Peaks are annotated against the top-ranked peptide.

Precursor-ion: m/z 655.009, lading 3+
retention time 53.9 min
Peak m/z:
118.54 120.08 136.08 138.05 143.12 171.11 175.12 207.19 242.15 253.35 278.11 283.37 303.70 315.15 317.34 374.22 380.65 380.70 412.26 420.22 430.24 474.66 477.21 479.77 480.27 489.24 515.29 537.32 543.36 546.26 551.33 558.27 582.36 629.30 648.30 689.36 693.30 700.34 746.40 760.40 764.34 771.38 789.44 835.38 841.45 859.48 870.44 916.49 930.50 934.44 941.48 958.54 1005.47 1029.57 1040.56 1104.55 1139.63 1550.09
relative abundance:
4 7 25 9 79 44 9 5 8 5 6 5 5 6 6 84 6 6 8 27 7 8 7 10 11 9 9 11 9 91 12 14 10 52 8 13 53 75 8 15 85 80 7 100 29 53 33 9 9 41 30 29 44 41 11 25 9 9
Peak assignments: 175.12 [y_1], 374.22 [y_4], 489.24 [y_5], 546.26 [y_6], 693.30 [y_7], 764.34 [y_8], 835.38 [y_9], 934.44 [y_10], 1005.47 [y_11], 1104.55 [y_12], 171.11 [b_2], 760.40 [b_9], 859.48 [b_10], 958.54 [b_11], 1029.57 [b_12], 700.34 [y_8-CH4SO], 771.38 [y_9-CH4SO], 870.44 [y_10-CH4SO], 941.48 [y_11-CH4SO], 558.27 [b_7-H2O], 629.30 [b_8-H2O], 143.12 [a_2], 242.15 [int AVA], 278.11 [int GGY], 136.08 [immonium Y]
Assignment: GLGGYGAALVVAVAAM(+15.99)GDAGAR
Confidence in the match: 0.99
Mods: oxidation on M16; Elemental formula: C84H139N25O27S; Explained intensity: 79%; Bond coverage: 12 of 21; Species: Homo sapiens; Observed mass: 1962.005 Da

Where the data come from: The sample derives from Homo sapiens. Digestion enzyme: trypsin. The data were collected using HCD fragmentation.